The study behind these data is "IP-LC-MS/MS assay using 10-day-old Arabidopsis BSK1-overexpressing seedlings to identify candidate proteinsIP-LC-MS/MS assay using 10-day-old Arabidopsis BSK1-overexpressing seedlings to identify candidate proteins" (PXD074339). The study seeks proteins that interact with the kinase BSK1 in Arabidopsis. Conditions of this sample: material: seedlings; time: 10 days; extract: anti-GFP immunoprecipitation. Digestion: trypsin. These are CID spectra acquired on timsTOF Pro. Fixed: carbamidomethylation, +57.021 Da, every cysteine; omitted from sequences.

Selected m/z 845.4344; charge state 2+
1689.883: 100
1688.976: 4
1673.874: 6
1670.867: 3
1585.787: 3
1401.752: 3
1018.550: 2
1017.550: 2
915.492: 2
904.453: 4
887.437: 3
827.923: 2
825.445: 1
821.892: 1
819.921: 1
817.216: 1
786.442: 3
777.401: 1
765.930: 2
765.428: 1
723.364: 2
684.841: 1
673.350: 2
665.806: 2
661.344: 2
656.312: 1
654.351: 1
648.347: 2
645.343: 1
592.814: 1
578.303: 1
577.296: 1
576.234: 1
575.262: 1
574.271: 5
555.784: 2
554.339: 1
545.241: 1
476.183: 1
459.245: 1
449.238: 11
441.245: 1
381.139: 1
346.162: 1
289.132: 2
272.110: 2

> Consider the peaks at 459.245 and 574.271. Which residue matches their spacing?
It works out to 115.026, which fits aspartate (D) (residue mass 115.027).

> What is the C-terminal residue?
K (lysine).

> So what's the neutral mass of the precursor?
1688.854 Da, which is the difference m/z − 1.00728 multiplied by 2.

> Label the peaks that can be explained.
y5 at 449.238, y6 +Q at 577.296, y7 +A at 648.347, y9 +QQ at 904.453, y10 +I at 1017.550, y14 at 1401.752, y15²⁺ +K at 765.428, b2 +CK at 289.132, b3 +G at 346.162, b4 +L at 459.245, b5 +D at 574.271, b6 +V at 673.350, y9-NH3 at 887.437, b2-NH3 at 272.110, b6-NH3 at 656.312, b13-NH3²⁺ at 684.841, a6 at 645.343, precursor at 1689.883, y15²⁺ isotope at 765.930, y10 isotope at 1018.550

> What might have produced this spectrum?
CKGLDVIQQAQSGTGK, 99%

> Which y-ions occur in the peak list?
y5, y6, y7, y9, y10, y14 and y15.

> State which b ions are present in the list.
b2, b3, b4, b5 and b6.